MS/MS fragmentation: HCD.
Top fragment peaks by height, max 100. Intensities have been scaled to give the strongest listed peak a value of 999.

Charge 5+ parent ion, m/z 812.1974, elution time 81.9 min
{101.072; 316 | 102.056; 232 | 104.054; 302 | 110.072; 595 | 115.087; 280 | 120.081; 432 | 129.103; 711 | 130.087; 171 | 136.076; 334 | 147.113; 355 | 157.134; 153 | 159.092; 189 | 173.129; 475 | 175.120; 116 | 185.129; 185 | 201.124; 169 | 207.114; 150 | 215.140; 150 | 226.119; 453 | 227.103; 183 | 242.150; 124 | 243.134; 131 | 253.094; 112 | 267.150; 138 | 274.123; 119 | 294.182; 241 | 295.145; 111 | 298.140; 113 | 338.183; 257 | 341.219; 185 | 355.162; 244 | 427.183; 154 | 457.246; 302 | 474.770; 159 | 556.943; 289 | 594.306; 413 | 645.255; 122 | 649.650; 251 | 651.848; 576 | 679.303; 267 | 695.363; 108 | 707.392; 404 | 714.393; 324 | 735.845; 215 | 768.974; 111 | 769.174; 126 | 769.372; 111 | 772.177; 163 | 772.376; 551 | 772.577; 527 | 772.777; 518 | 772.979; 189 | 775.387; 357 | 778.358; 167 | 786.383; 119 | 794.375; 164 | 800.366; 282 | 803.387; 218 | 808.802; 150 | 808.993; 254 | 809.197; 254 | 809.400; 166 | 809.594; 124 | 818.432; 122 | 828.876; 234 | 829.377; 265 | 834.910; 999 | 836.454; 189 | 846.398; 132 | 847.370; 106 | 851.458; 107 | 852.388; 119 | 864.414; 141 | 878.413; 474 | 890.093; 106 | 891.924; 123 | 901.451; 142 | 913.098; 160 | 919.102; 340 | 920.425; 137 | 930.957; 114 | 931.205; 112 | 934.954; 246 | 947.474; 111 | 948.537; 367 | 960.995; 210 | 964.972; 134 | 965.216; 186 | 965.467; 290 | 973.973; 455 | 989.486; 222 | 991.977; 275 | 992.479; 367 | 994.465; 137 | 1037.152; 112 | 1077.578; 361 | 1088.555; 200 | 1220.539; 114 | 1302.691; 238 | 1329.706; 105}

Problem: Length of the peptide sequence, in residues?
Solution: It contains 34 residues.

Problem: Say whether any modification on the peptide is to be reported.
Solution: None.

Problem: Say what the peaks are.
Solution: y1 +K at 147.113; y2 +F at 294.182; y3 +Y at 457.246; y4 +H at 594.306; y5 +L at 707.392; y7 +LQ at 948.537; y7 2+ at 474.770; y8 +E at 1077.578; y10 +PQ at 1302.691; y10 2+ at 651.848; y11 2+ +S at 695.363; y16 2+ at 973.973; y16 3+ at 649.650; y32 5+ at 772.177; b2 +TV at 201.124; b3 +H at 338.183; b7 at 847.370; b10 +IME at 1220.539; b11 2+ +H at 679.303; b12 2+ +L at 735.845; b13 2+ +E at 800.366; b14 2+ +G at 828.876; b15 2+ +V at 878.413; b16 2+ +I at 934.954; b17 2+ +N at 991.977; b23 3+ at 890.093; b24 3+ +S at 919.102; b27 3+ +PQE at 1037.152; y1-H2O at 129.103; y1-NH3 at 130.087; y16-H2O 2+ at 964.972; y16-NH3 2+ at 965.467; a2 at 173.129; precursor-NH3 5+ at 808.802; LE-CO internal at 215.140; PQ internal at 226.119; PE internal at 227.103; LQ internal at 242.150; LE internal at 243.134; HD internal at 253.094; PEA internal at 298.140; PQE internal at 355.162; PEAE internal at 427.183; PEAEMS internal at 645.255; immonium Q at 101.072; immonium E at 102.056; immonium M at 104.054; immonium H at 110.072; immonium F at 120.081; immonium Y at 136.076; y32 5+ isotope at 772.376; y32 5+ 2nd isotope at 772.577; y32 5+ 3rd isotope at 772.777; b14 2+ isotope at 829.377; b17 2+ isotope at 992.479

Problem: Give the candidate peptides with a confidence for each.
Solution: TVHDQEHIMEHLEGVINKPEAEMSPQELQLHYFK
Chance of being right: 99%